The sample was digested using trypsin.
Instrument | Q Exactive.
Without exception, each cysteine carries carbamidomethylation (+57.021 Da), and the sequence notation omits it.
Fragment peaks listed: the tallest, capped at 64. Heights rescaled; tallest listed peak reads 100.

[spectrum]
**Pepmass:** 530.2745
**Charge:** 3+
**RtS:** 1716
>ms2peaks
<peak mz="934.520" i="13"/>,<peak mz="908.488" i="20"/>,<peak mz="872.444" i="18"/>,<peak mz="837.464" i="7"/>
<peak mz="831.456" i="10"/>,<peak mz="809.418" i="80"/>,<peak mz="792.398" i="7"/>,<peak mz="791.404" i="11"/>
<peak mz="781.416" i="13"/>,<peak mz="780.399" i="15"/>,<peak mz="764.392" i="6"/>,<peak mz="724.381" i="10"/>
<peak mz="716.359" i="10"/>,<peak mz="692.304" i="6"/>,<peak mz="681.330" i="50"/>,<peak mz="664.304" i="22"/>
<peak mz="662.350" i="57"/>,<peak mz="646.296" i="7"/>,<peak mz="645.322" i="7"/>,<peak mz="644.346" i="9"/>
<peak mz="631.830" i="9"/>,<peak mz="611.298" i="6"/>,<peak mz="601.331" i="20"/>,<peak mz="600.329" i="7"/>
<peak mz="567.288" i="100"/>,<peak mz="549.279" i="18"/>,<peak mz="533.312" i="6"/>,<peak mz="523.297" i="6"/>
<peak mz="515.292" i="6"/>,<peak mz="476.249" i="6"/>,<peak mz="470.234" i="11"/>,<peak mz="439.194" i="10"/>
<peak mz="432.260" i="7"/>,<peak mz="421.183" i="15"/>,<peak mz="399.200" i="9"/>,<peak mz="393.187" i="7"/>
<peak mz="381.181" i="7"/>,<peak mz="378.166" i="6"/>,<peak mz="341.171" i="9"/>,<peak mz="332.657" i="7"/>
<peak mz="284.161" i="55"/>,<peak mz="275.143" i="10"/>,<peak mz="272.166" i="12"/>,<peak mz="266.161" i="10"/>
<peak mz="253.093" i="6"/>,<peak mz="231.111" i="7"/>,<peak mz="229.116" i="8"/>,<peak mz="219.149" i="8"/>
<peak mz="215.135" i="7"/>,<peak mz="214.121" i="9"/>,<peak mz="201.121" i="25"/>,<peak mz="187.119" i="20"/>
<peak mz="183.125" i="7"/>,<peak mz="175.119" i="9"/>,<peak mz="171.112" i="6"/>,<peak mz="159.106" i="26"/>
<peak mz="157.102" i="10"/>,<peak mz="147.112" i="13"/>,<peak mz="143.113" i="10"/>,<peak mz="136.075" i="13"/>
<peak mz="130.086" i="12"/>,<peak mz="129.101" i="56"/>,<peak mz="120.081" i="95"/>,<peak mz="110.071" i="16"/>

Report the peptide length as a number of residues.
14 amino acid residues.

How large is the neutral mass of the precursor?
Using (m/z − 1.00728) × 3, the mass is 1587.802 Da.

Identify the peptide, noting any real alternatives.
KFGVTEFVNPADHK
Certainty: 0.99

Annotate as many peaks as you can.
imm H = 110.07, imm F = 120.08, y_1-H2O = 129.10, y_1-NH3 = 130.09, y_1 = 147.11, int DH = 253.09, y_2-H2O = 266.16, y_5-H2O 2+ = 275.14, y_6-NH3 2+ = 332.66, y_6 2+ = 341.17, int TEF = 378.17, y_3 = 399.20, int PADH = 421.18, b_4 = 432.26, y_4 = 470.23, b_5-H2O = 515.29, b_5 = 533.31, y_5-H2O = 549.28, y_5 = 567.29, b_6-NH3 = 645.32, b_6 = 662.35, y_6-NH3 = 664.30, y_6 = 681.33, y_7 = 780.40, b_7-H2O = 791.40, b_7-NH3 = 792.40, b_7 = 809.42, b_8 = 908.49

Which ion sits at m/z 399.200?
The annotation at m/z 399.200 is y_3, which stands for the last 3 residues (DHK), charge 1+.